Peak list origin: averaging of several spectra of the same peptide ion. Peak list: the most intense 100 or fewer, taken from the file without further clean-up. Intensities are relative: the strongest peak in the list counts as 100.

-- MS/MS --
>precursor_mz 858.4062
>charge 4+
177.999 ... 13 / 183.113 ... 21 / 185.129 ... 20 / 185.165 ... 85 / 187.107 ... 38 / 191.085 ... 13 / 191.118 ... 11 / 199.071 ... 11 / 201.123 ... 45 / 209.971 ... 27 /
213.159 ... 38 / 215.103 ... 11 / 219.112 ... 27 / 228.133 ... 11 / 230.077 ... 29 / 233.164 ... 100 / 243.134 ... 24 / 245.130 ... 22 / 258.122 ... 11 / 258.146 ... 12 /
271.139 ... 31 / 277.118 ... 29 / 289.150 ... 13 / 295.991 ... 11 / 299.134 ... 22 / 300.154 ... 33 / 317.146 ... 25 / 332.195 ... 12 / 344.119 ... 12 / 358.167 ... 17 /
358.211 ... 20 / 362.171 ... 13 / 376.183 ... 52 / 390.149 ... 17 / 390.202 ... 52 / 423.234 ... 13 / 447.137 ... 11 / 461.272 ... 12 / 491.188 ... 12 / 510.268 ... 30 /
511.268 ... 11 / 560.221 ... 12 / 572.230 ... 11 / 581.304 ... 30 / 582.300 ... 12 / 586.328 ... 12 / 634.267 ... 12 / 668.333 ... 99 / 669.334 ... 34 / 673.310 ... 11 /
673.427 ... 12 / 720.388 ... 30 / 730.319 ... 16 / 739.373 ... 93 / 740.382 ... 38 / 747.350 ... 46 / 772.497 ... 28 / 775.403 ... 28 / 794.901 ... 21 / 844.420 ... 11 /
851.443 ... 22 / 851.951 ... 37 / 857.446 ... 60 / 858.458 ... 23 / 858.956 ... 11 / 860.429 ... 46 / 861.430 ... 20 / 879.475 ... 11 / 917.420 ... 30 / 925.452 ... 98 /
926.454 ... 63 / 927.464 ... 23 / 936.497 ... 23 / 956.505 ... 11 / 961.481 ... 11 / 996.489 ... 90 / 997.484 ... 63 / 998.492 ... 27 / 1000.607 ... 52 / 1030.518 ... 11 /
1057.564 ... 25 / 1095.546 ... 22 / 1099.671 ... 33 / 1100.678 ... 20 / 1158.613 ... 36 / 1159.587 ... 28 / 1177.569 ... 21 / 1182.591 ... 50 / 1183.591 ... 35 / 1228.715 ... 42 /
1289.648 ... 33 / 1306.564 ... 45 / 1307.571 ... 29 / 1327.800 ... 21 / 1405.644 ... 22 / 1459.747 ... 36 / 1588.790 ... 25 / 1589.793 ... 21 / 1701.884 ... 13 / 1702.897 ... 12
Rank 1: SGMNPFLLDSEDVFIDLLTDSGTGAVTQSMQAA, probability 60%
Peaks accounted for:
271.139 y3-H2O
289.150 y3
390.149 b4
634.267 b6
730.319 b7-NH3
747.350 b7
860.429 b8
861.430 b8 isotope
1306.564 b12
1307.571 b12 isotope
1405.644 b13

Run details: Sample organism: Escherichia coli. Fragmentation technique: HCD.